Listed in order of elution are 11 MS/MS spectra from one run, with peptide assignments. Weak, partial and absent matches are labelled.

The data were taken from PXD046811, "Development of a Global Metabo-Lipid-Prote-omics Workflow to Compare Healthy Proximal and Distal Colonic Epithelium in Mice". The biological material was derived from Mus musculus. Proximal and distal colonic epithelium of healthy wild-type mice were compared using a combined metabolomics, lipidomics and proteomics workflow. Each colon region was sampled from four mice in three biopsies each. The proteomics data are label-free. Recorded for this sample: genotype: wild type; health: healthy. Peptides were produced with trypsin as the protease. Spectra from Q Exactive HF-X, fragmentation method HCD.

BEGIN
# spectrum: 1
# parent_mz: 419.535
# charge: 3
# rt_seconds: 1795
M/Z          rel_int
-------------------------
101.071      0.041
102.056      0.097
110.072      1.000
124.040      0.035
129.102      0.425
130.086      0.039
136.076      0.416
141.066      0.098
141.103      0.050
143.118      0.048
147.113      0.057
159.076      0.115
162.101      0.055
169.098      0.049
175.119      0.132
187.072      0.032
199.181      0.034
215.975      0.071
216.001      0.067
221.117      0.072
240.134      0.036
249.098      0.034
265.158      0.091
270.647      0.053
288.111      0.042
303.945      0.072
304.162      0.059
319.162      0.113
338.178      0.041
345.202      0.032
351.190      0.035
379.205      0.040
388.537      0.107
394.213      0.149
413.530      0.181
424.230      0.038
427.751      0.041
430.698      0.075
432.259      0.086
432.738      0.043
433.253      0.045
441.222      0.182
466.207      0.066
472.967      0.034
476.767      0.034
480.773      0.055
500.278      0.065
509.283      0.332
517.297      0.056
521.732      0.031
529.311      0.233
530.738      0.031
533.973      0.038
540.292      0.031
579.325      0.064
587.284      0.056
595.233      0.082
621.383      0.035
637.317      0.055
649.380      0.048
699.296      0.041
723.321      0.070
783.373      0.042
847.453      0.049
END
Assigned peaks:
mz,ion
110.072,immonium H
441.222,y3
413.530,parent-18^3
175.119,y1
102.056,a1
221.117,y3^2
304.162,y2
270.647,y4^2
783.373,y6
699.296,b6-18
338.178,y8^3
540.292,y4
Ranked matches: {"EDTKNEVHER": "65%", "something unlisted": "35%"}

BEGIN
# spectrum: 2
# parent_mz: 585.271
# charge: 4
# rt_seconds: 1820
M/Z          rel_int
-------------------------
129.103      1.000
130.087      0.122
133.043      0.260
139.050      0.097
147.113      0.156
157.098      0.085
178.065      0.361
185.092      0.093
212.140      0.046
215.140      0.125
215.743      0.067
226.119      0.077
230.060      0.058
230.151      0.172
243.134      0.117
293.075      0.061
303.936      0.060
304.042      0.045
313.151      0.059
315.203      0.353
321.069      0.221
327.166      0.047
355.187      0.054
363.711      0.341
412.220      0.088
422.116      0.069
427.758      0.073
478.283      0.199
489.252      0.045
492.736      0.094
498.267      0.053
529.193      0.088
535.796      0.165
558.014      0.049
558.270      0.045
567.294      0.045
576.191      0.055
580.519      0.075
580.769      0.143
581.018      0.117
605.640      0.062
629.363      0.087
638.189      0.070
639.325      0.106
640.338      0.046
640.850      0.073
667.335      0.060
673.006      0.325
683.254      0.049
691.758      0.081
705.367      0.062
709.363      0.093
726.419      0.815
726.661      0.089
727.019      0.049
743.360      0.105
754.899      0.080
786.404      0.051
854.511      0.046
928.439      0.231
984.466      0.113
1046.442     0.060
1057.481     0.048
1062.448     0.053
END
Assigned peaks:
mz,ion
129.103,y1-18
726.419,y7
315.203,y3
363.711,y7^2
673.006,y18^3
133.043,a1
321.069,b2
478.283,y9^2
230.151,TK internal
535.796,y10^2
147.113,y1
580.769,parent-17^4
130.087,y1-17
581.018,parent-17^4 isotope
639.325,y17^3
185.092,PS internal
412.220,PSQV internal
629.363,y6
157.098,PS-28 internal
691.758,b11^2
580.519,parent-18^4
427.758,y8^2
640.850,y12-17^2
638.189,b5
422.116,b3
605.640,y16^3
293.075,a2
313.151,PSQ internal
786.404,y14^2
683.254,b11-17^2
854.511,y8
212.140,TK-18 internal
567.294,y15^3
Ranked matches: {"C(+57.02)C(+57.02)TTDKC(+57.02)NQVDTKPSQVPAK isolated at M+1": "95%"}
Molecular formula: C93H157N29O35S3
Monoisotopic mass: 2336.0559 Da
Matched intensity: 68%
Cleavages seen: 12 of 19
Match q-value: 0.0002

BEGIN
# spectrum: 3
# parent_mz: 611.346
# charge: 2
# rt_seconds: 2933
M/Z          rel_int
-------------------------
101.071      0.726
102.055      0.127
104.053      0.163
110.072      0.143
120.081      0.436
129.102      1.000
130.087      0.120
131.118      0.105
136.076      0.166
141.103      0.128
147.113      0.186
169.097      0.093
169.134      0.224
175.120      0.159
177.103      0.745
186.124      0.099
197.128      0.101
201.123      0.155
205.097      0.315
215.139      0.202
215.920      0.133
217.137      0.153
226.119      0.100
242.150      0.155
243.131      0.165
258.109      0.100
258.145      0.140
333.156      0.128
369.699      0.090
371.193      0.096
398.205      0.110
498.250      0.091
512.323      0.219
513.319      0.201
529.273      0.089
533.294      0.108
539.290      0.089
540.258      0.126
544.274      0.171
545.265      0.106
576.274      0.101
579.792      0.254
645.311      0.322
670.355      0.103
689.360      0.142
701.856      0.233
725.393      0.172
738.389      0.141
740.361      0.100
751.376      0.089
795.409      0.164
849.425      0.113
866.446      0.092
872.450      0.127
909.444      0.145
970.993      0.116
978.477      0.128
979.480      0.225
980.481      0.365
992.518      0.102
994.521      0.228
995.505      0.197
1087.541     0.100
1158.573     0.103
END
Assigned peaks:
mz,ion
129.102,y1-18
101.071,immonium Q
994.521,y8
147.113,y1
136.076,immonium Y
258.145,y2-17
130.087,y1-17
Ranked matches: {"KVYDNLTLQK": "60%", "something unlisted": "40%"}

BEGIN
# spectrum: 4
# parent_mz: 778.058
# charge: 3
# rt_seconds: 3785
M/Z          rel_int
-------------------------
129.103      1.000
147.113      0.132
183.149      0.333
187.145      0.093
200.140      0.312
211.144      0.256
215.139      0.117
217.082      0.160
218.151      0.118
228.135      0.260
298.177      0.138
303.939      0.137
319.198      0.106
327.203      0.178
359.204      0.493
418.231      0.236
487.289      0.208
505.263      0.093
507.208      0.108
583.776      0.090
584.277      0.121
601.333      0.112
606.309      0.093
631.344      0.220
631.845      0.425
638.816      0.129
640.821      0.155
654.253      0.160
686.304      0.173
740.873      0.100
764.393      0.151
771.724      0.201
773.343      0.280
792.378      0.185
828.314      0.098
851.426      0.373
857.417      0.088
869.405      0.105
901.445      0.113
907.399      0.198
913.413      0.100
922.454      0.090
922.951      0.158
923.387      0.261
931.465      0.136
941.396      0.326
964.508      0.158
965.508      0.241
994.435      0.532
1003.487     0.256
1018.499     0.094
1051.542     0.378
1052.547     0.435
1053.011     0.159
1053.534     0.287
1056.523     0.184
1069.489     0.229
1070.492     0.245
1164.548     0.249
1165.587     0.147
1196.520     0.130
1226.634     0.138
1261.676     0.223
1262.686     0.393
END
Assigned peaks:
mz,ion
200.140,a2
228.135,b2
1003.487,y17^2
327.203,b3
1053.011,y18^2
931.465,y8
740.873,b13-18^2
1018.499,y9
Ranked matches: {"NLVYETTDKHLSPDGQYVPR": "65%", "something unlisted": "35%"}

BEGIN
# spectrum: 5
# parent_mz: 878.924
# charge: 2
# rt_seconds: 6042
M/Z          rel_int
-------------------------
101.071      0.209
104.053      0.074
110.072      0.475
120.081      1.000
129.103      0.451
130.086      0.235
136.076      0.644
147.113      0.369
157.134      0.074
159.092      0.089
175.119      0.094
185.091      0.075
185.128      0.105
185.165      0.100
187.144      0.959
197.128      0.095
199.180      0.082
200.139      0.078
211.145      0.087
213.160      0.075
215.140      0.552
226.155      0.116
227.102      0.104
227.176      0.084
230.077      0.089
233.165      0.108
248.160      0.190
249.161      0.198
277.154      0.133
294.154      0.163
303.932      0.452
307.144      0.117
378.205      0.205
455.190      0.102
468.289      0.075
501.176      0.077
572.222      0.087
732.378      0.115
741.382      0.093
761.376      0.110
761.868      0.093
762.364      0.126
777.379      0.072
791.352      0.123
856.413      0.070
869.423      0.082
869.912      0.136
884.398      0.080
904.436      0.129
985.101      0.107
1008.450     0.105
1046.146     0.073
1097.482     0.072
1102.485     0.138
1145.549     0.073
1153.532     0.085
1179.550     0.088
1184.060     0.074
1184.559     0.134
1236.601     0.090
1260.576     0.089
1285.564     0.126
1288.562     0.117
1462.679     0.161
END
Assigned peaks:
mz,ion
120.081,immonium F
129.103,y1-18
147.113,y1
130.086,y1-17
1102.485,y9
869.912,parent-17^2
1288.562,y10
226.155,b2
741.382,b6
159.092,immonium W
869.423,parent-18^2
468.289,b4
104.053,immonium M
856.413,b7
Ranked matches: {"KPELWSDNFMDFVK isolated at M+1": "75%", "something unlisted": "25%"}

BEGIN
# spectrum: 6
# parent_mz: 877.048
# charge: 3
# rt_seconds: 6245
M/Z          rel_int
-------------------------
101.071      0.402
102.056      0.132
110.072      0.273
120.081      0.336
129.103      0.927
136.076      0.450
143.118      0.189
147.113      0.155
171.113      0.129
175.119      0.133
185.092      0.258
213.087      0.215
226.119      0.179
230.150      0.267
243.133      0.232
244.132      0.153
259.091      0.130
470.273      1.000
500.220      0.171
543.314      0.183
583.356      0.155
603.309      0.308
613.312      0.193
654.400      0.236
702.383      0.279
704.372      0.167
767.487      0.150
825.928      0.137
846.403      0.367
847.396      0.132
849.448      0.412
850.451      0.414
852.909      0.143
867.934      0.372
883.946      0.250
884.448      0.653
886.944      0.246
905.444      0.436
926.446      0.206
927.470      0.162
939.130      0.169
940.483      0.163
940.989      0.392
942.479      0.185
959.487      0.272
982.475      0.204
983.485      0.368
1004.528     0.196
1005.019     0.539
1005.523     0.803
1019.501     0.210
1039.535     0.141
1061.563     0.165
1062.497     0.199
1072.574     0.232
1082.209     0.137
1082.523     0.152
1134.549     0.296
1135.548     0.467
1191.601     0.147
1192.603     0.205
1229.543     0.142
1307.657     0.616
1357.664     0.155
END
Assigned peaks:
mz,ion
129.103,y1-18
136.076,immonium Y
120.081,immonium F
110.072,immonium H
185.092,a2
213.087,b2
147.113,y1
1229.543,y9
102.056,immonium E
Ranked matches: {"DPYEAC(+57.02)DGAHALVIC(+57.02)TEWDMFK isolated at M+1": "40%", "something unlisted": "60%"}

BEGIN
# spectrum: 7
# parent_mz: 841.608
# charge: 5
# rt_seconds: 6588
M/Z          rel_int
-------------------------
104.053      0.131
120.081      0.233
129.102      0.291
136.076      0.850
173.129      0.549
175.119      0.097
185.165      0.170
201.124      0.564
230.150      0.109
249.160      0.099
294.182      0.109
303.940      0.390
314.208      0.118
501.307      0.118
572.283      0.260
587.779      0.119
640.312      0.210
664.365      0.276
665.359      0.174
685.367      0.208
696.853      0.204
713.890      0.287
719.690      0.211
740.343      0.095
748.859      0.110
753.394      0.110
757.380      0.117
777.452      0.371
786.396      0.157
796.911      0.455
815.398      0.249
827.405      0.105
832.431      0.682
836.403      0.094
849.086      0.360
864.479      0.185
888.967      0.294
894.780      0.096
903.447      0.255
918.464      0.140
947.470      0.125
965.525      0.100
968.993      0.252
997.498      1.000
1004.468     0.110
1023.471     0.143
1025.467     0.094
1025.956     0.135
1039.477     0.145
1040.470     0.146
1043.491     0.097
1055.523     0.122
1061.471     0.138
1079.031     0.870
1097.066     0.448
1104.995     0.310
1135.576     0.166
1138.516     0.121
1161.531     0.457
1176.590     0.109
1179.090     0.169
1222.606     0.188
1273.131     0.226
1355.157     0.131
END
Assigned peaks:
mz,ion
997.498,y19^2
1079.031,y20^2
136.076,immonium Y
832.431,y16^2
201.124,SL internal
173.129,SL-28 internal
796.911,y15^2
777.452,b7
849.086,y24^3
888.967,y17^2
664.365,b6
903.447,y25^3
968.993,y18^2
815.398,y23^3
1273.131,y24^2
719.690,y20^3
640.312,y12^2
696.853,y13^2
1222.606,y23^2
864.479,b8
1179.090,y22^2
1135.576,y21^2
786.396,y22^3
918.464,y9
104.053,immonium M
1055.523,y10
314.208,SLL internal
501.307,b5
757.380,y21^3
748.859,b14^2
753.394,y14^2
230.150,b2
1176.590,b11-18
965.525,b9
175.119,y1
740.343,b14-17^2
Ranked matches: {"TKASLYLSTNN(+0.98)GNMYTSSLYGC(+57.02)LASLLSHHSAQELAGSR": "65%", "TKASLYLSTNNGN(+0.98)MYTSSLYGC(+57.02)LASLLSHHSAQELAGSR": "15%", "TKASLYLSTN(+0.98)NGNMYTSSLYGC(+57.02)LASLLSHHSAQELAGSR": "10%"}

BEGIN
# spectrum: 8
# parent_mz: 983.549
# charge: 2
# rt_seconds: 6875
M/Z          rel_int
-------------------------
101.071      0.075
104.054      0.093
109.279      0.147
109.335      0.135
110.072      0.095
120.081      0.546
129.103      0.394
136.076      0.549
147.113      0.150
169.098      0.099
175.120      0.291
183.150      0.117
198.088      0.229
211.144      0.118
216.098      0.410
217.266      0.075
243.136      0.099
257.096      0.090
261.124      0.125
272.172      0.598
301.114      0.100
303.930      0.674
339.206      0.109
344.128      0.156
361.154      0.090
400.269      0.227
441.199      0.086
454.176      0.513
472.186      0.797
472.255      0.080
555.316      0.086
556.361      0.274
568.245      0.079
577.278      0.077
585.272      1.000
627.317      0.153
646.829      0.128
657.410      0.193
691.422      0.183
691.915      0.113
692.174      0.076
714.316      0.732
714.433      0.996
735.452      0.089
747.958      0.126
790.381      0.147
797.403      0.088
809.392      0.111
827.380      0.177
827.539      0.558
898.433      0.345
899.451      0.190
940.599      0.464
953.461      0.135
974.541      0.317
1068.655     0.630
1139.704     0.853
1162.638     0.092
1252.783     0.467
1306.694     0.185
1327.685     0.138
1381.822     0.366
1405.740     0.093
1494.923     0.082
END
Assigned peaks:
mz,ion
585.272,b5
714.433,y7
1139.704,y11
472.186,b4
714.316,b6
1068.655,y10
272.172,y2
454.176,b4-18
1252.783,y12
940.599,y9
216.098,SQ internal
1381.822,y13
898.433,b8
974.541,parent-18^2
175.120,y1
556.361,y5
198.088,SQ-18 internal
400.269,y3
657.410,y6
691.422,y13^2
344.128,b3
747.958,y14^2
809.392,b7-18
243.136,LE internal
257.096,b2
1494.923,y14
568.245,b5-17
101.071,immonium Q
Ranked matches: {"C(+39.99)ISQLELAQLIGTGVKPR": "75%", "something unlisted": "25%"}

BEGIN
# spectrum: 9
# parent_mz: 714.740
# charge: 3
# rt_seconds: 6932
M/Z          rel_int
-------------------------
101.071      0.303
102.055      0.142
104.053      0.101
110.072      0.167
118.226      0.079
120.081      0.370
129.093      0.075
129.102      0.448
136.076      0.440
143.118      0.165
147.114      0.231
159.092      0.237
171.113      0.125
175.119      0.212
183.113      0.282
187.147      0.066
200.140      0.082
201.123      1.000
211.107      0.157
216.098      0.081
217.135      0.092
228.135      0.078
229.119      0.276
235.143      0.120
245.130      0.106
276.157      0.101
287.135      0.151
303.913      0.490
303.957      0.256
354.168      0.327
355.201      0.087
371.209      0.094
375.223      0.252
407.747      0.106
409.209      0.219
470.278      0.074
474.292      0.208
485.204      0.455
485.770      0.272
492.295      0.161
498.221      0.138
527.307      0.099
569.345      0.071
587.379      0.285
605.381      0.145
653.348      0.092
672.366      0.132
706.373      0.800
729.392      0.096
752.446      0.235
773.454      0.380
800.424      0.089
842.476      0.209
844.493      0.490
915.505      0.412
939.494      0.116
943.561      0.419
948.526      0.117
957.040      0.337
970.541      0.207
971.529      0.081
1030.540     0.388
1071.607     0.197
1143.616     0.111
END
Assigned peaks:
mz,ion
201.123,a2
844.493,y7
129.102,y1-18
943.561,y8
773.454,y6
120.081,immonium F
957.040,y17^2
101.071,immonium Q
587.379,y5
229.119,b2
375.223,y3
159.092,immonium W
147.114,y1
474.292,y4
1071.607,y9
211.107,b2-18
102.055,a1
948.526,y17-17^2
939.494,b9-18
276.157,y2
527.307,y9-18^2
371.209,AWL internal
470.278,VAWL internal
Ranked matches: {"EVPFKGLEGLQVAWLVVEK isolated at M+1": "99%"}
Molecular formula: C102H161N23O27
Monoisotopic mass: 2140.1932 Da
Matched intensity: 44%
Cleavages seen: 10 of 18
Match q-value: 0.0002

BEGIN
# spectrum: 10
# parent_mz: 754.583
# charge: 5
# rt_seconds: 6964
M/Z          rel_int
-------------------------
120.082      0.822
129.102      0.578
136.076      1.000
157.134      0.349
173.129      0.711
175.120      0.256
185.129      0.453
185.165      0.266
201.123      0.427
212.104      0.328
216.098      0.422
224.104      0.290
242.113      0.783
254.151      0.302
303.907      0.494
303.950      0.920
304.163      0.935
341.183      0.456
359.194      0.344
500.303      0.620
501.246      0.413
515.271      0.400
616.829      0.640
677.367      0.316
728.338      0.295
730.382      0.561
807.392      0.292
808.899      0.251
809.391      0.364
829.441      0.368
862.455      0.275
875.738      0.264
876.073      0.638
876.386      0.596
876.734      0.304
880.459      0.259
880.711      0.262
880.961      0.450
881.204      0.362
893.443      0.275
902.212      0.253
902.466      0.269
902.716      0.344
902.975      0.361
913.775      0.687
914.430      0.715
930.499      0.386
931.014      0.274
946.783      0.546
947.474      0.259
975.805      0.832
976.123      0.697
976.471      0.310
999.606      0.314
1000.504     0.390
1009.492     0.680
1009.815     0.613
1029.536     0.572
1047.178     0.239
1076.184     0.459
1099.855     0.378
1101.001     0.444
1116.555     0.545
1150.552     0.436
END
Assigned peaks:
mz,ion
136.076,immonium Y
304.163,y2
120.082,immonium F
242.113,b3-18
914.430,y15^2
876.073,y21^3 isotope
1116.555,y18^2
341.183,b4-18
1000.504,y8
359.194,b4
875.738,y21^3
175.120,y1
808.899,y13^2
Ranked matches: {"GTTVIASLTSVLYDDKEFPNPEKFDPSHFLDER isolated at M+1": "90%"}
Molecular formula: C170H255N41O56
Monoisotopic mass: 3766.8366 Da
Matched intensity: 25%
Cleavages seen: 8 of 32
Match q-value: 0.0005

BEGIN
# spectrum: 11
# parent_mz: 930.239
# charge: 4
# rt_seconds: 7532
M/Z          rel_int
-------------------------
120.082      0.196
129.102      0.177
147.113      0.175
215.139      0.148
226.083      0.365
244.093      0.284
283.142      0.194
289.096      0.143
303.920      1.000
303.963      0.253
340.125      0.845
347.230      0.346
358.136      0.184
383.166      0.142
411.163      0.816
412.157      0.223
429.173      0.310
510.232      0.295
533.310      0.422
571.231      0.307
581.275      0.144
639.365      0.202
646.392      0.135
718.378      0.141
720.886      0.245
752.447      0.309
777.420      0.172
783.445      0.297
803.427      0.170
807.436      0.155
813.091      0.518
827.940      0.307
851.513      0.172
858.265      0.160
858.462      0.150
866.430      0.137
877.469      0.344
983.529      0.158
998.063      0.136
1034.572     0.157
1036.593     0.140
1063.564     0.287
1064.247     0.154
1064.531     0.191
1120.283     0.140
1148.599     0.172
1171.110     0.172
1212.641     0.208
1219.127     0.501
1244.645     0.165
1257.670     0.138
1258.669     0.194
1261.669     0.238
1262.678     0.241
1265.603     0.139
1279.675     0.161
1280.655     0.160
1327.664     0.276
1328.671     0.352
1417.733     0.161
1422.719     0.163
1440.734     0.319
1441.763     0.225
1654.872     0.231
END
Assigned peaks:
mz,ion
340.125,b3-18
411.163,b4-18
813.091,y21^3
1219.127,y21^2
533.310,y4
226.083,b2-18
1328.671,y11 isotope
347.230,y3
877.469,y15^2
1440.734,y12
429.173,b4
827.940,y14^2
571.231,PGQC(+57.02)Q internal
783.445,y6
510.232,b5-18
1063.564,y27^3
244.093,b2
1327.664,y11
720.886,y12^2
1262.678,b11-18 isotope
1261.669,b11-18
1654.872,y14
1212.641,y10
120.082,immonium F
283.142,PGQ internal
358.136,b3
129.102,y1-18
147.113,y1
777.420,y13^2
1148.599,b10-18
1422.719,y12-18
1279.675,b11
1417.733,y24^2
215.139,TL internal
289.096,QC(+57.02) internal
1120.283,y29^3
998.063,y17^2
646.392,y5
Ranked matches: {"ENNAVLQIHFLPGQC(+57.02)QLVTLLDDNSLHLWSLK isolated at M+2": "99%"}
Molecular formula: C167H263N45O49S
Monoisotopic mass: 3714.9192 Da
Matched intensity: 67%
Cleavages seen: 18 of 31
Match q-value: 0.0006